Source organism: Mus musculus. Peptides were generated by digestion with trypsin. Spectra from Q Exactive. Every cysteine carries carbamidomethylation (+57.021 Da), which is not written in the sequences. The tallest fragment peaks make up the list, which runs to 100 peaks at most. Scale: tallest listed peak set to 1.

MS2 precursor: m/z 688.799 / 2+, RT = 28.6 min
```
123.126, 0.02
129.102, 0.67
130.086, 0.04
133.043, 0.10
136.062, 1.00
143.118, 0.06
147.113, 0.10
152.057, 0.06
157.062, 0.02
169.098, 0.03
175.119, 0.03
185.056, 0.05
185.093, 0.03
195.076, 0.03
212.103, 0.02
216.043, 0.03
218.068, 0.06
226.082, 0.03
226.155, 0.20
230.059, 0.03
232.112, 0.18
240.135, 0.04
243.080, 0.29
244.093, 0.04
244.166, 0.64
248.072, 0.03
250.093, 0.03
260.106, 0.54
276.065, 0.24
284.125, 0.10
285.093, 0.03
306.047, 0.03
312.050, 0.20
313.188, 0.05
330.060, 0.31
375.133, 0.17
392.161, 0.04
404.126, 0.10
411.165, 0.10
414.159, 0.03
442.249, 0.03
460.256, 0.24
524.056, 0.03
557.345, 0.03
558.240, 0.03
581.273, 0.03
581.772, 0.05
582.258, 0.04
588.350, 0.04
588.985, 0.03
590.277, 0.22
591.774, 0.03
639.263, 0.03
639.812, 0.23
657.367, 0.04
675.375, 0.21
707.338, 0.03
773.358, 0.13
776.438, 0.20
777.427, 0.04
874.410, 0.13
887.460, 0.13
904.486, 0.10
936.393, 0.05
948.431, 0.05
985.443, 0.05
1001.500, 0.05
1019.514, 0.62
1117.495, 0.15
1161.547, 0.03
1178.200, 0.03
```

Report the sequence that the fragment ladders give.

Precursor m/z 688.799, charge 2+, neutral mass 1375.583 Da.

Starting from water plus a proton (19.018), the y series reads from the C-terminus:
y1 147.113: +128.095 = K
y2 244.166: +97.053 = P
y3 411.165: +166.999 = S(+79.97)
y4 558.240: +147.075 = F
y6 773.358: +215.118 = a gap that could be K + S
y7 874.410: +101.052 = T
y9 1117.495: +243.085 = a gap that could be D + Q, or E + N, or G + W
Interval from the last y ion to the full peptide (MH+): 259.10 = a gap that could be C(+57.02) + V, or M + Q

Start at 1.007 (a proton) and follow the b series from the N-terminus:
b2 260.106: +259.099 = a gap that could be C(+57.02) + V, or M + Q
b3 375.133: +115.027 = D

Across the two ladders, b 375.133 to the complement of y 874.410: 128.05 = Q

The steps fix <259.099>DQT<215.118>FS[+79.9663]PK, where a mass stands for residues that they leave open.

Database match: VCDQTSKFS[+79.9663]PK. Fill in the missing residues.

259.099 Da is VC[+57.0215], whose residues add up to 259.099.
215.118 Da is SK, whose residues add up to 215.127.
Calculated mass 1375.584 Da; observed 1375.583 Da.

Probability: 99%
Fragment matches:
m/z 129.102: y1-H2O
m/z 130.086: y1-NH3
m/z 133.043: imm(C(cam))
m/z 147.113: y1
m/z 226.155: y2-H2O
m/z 232.112: a2
m/z 244.093: int DQ
m/z 244.166: y2
m/z 248.072: int CD-CO
m/z 260.106: b2
m/z 276.065: int CD
m/z 313.188: y3-H3PO4
m/z 375.133: b3
m/z 404.126: int CDQ
m/z 411.165: y3
m/z 460.256: y4-H3PO4
m/z 558.240: y4
m/z 588.350: y5-H3PO4
m/z 590.277: y10-H3PO4++
m/z 639.263: y10++
m/z 639.812: p-H3PO4++
m/z 675.375: y6-H3PO4
m/z 773.358: y6
m/z 776.438: y7-H3PO4
m/z 874.410: y7
m/z 904.486: y8-H3PO4
m/z 948.431: b8-H2O
m/z 985.443: y8-NH3
m/z 1019.514: y9-H3PO4
m/z 1117.495: y9